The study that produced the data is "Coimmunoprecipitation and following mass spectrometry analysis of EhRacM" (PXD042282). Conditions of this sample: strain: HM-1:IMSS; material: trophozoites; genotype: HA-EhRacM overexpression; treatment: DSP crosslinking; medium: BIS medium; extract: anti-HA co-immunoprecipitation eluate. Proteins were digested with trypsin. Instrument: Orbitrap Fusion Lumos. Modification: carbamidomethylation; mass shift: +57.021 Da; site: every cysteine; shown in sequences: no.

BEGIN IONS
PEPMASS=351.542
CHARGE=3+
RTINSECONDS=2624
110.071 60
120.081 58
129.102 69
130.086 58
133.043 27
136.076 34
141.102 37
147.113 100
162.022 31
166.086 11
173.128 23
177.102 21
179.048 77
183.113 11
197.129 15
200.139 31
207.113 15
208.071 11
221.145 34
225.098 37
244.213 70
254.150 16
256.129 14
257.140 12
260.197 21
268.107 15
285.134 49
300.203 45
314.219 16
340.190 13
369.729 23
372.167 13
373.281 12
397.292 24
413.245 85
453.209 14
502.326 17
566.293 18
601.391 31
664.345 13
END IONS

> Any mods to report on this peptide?
No.

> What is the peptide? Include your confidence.
1) NISHVELLK - firm, 99%

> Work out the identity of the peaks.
{"147.113": "y1 +K", "260.197": "y2 +L", "373.281": "y3 +L", "502.326": "y4 +E", "601.391": "y5 +V", "369.729": "y6^2 +H", "413.245": "y7^2 +S", "129.102": "y1-18", "130.086": "y1-17", "200.139": "a2", "453.209": "internal-SHVE", "110.071": "immonium H"}

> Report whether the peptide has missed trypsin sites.
Missed sites: 0.

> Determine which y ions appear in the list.
y1, y2, y3, y4, y5, y6 and y7.

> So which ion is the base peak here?
The peak at m/z 147.113 comes from y1, that is, the last residue (K), charge 1+.

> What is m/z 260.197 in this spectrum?
Ion: y2. m/z: 260.197. Corresponds to the last 2 residues (LK), charge 1+.